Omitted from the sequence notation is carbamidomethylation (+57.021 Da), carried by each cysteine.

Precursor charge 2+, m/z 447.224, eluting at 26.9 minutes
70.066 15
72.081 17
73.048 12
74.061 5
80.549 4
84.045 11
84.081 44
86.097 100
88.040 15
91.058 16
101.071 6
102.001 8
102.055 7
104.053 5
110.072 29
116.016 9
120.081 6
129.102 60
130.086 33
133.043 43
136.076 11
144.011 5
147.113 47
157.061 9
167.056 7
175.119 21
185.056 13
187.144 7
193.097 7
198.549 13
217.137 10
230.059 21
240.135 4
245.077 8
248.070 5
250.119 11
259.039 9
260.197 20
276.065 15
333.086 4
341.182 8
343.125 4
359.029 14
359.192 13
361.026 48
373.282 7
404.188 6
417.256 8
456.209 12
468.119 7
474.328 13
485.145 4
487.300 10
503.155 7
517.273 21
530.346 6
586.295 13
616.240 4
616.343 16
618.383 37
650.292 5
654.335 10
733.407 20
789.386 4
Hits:
1. CDGSTLIK, 99%
Modifications: only the fixed ones; Elemental formula: C36H64N10O14S; Monoisotopic mass: 892.4324 Da; Intensity explained: 50%; Backbone bonds with an ion: 7 of 7; Protein match: 40S ribosomal protein S7 (G4VDK2); Residues: 154-161; Residues whose order the peaks leave open: none
Matched peaks: 147.113 (y1), 260.197 (y2), 373.282 (y3), 474.328 (y4), 618.383 (y6), 733.407 (y7), 276.065 (b2), 333.086 (b3), 129.102 (y1-H2O), 130.086 (y1-NH3), 503.155 (b5-H2O), 616.240 (b6-H2O), 133.043 (a1), 248.070 (a2), 359.192 (internal GSTL), 74.061 (imm(T)), 84.081 (imm(K-NH3)), 86.097 (imm(L/I)), 88.040 (imm(D))

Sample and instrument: organism=Schistosoma mansoni. The study maps the proteins of the esophagus and gut of adult Schistosoma mansoni to find vaccine candidates targeted by protective immunity. Dissected esophageal fragments and male heads were compared by shotgun proteomics with the posterior third of the male body, used as a reference proteome for relative quantification. Experimental condition: material: esophageal fragment; time: adult, 45 days after mouse infection. Peptides were generated by digestion with trypsin.